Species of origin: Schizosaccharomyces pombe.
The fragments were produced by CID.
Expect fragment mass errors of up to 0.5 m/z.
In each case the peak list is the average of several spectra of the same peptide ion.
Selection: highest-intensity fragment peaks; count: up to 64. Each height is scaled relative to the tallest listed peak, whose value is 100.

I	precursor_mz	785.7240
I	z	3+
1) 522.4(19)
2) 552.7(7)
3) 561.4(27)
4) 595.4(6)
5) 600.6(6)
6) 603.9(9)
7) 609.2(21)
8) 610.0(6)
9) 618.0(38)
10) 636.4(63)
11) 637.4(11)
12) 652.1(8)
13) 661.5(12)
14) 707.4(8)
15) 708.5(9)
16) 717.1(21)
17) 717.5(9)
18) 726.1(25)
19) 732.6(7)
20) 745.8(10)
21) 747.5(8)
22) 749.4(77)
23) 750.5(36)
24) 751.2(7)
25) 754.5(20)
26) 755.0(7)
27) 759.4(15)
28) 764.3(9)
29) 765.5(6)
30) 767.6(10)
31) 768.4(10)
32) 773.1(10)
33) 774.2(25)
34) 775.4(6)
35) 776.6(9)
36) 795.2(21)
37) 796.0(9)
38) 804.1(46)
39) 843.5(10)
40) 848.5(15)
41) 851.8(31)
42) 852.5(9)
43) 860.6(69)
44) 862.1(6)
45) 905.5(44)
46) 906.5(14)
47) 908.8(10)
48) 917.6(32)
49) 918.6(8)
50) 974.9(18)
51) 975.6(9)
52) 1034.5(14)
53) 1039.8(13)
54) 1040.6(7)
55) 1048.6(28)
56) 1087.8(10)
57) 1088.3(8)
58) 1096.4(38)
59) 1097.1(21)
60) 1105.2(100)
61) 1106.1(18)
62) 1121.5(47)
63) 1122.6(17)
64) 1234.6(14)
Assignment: NAAHALENANDISEGVLNDFLK
Reliability: firm, 99%
Modifications: none
Formula: C101H159N29O36
Cleavages seen: 11 of 21
Residues whose order the peaks leave open: N1-E7, N8-A9, N10-S13
Marked peaks:
- 522.4: y4
- 636.4: y5
- 749.4: y6
- 848.5: y7
- 905.5: y8
- 1034.5: y9
- 732.6: y13++
- 707.4: b7
- 661.5: b13++
- 726.1: b14++
- 754.5: b15++
- 804.1: b16++
- 860.6: b17++
- 917.6: b18++
- 974.9: b19++
- 1048.6: b20++
- 1105.2: b21++
- 561.4: b11++ or y10++
- 618.0: y11++ or b12++
- 1121.5: b11 or y10
- 1234.6: b12 or y11
- 637.4: y5 13C
- 750.5: y6 13C
- 906.5: y8 13C